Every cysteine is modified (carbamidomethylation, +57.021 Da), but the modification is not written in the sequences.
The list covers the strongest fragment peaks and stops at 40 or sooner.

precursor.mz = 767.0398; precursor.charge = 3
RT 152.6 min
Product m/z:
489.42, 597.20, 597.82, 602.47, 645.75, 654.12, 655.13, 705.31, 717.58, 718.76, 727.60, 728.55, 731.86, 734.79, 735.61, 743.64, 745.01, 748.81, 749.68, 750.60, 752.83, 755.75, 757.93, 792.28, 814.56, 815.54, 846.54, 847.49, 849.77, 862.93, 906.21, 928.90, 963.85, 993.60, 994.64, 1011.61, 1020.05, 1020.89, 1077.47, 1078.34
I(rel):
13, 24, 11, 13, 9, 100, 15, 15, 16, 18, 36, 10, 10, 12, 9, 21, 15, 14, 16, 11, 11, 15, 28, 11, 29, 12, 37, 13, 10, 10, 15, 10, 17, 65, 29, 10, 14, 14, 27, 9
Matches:
- FVWHEDPPANLFEDLDLNK [0.99]
PTMs: none | Chemical formula: C107H151N25O32 | Error: +0.8 ppm | Explained intensity: 58% | Specificity: one end was not made by the enzyme | Order taken from the database: F1-D6, P7-L11, N18-K19
Marked peaks: 489.42 [y4], 602.47 [y5], 654.12 [b11²⁺], 717.58 [y6], 727.60 [b12²⁺], 743.64 [y13²⁺], 792.28 [b13²⁺ or y14-H2O²⁺], 814.56 [b6], 815.54 [b6 13C], 846.54 [y7], 847.49 [y7 13C], 849.77 [b14²⁺], 906.21 [b15²⁺], 963.85 [b16²⁺], 993.60 [y8], 994.64 [y8 13C], 1020.05 [b17²⁺]

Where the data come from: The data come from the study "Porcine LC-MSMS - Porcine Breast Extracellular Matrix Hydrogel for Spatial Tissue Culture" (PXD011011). Sample origin: Sus scrofa domesticus. Sample conditions: material: decellularized breast fatty tissue extracellular matrix. The proteins had been digested by trypsin. The data come from LTQ Orbitrap Elite. Low-resolution MS/MS; allow 0.5 m/z on fragment masses.